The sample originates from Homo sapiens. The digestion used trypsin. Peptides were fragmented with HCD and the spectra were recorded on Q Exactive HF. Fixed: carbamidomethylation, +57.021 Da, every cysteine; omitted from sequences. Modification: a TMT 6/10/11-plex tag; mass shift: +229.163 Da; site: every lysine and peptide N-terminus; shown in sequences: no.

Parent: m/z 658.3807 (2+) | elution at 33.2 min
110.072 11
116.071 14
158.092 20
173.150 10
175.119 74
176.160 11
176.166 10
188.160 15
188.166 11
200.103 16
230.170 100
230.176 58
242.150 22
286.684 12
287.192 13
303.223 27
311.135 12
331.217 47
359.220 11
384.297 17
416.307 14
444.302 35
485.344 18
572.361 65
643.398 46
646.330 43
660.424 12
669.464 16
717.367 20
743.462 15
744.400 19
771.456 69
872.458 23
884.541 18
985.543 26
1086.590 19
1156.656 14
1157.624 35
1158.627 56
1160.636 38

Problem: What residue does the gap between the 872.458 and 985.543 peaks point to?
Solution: The spacing comes out at 113.085. That corresponds to leucine or isoleucine (L/I), residue mass 113.084.

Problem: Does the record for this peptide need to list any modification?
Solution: No modification to report.

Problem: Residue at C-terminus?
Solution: Arginine [R].

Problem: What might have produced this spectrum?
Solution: TIQAQLQER
Posterior probability: 99%

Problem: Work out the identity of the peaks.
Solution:
ion	m/z
y1-NH3	158.092
y1	175.119
int. QA	200.103
whole tag	230.170
int. IQ	242.150
a1	303.223
b1	331.217
a2	416.307
b2	444.302
b3	572.361
b4	643.398
a5	743.462
y6	744.400
b5	771.456
y7	872.458
b6	884.541
y8	985.543

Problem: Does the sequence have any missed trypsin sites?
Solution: None present.

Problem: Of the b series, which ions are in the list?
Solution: b1, b2, b3, b4, b5 and b6.

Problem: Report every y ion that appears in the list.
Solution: y1, y6, y7 and y8.